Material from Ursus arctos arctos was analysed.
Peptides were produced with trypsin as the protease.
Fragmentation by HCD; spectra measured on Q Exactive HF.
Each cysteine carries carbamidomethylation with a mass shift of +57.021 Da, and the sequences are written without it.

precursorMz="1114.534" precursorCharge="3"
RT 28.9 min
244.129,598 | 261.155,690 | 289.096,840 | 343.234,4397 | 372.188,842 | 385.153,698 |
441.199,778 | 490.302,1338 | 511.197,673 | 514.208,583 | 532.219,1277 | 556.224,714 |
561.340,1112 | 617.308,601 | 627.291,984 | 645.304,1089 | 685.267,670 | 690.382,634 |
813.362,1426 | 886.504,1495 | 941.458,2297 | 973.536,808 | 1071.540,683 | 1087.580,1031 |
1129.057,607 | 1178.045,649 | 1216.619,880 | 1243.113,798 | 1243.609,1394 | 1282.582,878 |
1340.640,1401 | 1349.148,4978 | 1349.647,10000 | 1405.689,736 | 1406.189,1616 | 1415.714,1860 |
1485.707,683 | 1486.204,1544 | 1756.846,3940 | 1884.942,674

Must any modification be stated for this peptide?
Modifications to report: none.

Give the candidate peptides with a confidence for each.
GSVQCLPDLDDEKKPEDAQENSPVEAFPVK [0.99]

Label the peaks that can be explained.
1349.65: y24²⁺ M+1, 1349.15: y24²⁺, 343.23: y3, 1756.85: y16, 1415.71: y13, 1406.19: y25²⁺ M+1, 1486.20: y26²⁺ M+1, 886.50: y8, 1340.64: y24-NH3²⁺, 1243.61: y22²⁺ M+1, 490.30: y4, 532.22: b5, 561.34: y5, 645.30: b6, 1087.58: y10, 627.29: b6-H2O, 1216.62: y11, 372.19: b4, 289.10: internal-QC, 973.54: y9, 1243.11: y22²⁺, 441.20: internal-PDLD, 1405.69: y25²⁺, 556.22: internal-PDLDD, 1071.54: y19²⁺, 1485.71: y26²⁺, 1884.94: y17, 685.27: internal-PDLDDE, 1178.05: y21-NH3²⁺, 690.38: y6, 1129.06: y20²⁺, 617.31: a6, 244.13: b3, 514.21: b5-H2O

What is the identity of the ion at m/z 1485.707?
Assignment for m/z 1485.707: y26²⁺, i.e. the last 26 residues (CLPDLDDEKKPEDAQENSPVEAFPVK), charge 2+.

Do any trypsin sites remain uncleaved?
Uncut after K13; total 1.

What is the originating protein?
Fetuin B (FETUB, A0A452RLE8, Ursus americanus), residues 302 to 331; number of other genes with the same peptide: 1.

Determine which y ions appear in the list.
y3, y4, y5, y6, y8, y9, y10, y11, y13, y16, y17, y19, y20, y22, y24, y25 and y26.